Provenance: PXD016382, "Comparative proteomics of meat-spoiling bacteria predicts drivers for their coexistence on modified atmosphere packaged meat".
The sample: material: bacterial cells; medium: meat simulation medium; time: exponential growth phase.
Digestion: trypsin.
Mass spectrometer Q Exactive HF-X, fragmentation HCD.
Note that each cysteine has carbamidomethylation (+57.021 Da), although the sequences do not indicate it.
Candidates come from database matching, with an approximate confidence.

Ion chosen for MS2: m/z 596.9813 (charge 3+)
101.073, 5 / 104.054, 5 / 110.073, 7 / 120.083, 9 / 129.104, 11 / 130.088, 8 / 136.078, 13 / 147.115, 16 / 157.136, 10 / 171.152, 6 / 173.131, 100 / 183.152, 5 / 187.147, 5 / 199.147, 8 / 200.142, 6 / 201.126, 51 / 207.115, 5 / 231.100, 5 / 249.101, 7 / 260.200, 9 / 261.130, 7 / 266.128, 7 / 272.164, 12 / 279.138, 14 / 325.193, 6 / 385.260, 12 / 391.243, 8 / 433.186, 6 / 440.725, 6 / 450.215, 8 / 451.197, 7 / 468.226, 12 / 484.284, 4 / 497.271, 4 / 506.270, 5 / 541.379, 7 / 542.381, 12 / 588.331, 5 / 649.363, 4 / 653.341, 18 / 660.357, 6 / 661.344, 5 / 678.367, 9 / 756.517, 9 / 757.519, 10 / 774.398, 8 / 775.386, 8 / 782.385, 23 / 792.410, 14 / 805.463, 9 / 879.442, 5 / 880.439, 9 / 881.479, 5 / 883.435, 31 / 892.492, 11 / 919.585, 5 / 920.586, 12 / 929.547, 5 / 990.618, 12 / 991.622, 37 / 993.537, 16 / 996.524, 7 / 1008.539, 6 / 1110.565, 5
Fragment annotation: 101.073 [a1], 104.054 [M immonium], 110.073 [H immonium], 120.083 [F immonium], 129.104 [y1-18], 130.088 [y1-17], 147.115 [y1], 249.101 [b2-17], 260.200 [y2], 266.128 [b2], 325.193 [internal PLN], 391.243 [y3], 450.215 [b4-18], 451.197 [b4-17], 468.226 [b4], 506.270 [y4], 653.341 [y5], 660.357 [b6-18], 661.344 [b6-17], 678.367 [b6], 774.398 [b7-18], 775.386 [b7-17], 782.385 [y6], 792.410 [b7], 883.435 [y7], 996.524 [y8], 1110.565 [y9]
What it could be:
  QHTTPLNLTEFDMLK via the M+1 peak [90%]
Elemental formula: C79H126N20O25S | Calculated mass: 1786.8924 Da | Cleavages seen: 11 of 14 | Observed mass: 1787.922 Da (M+1 peak) | Order taken from the database: Q1-H2, P5-L6
Further peaks fit a co-eluting peptide: SLTSGVEM(+15.99)LLK [z=2] - 201.126 [b2], 649.363 [y5], 805.463 [y7], 892.492 [y8], 993.537 [y9]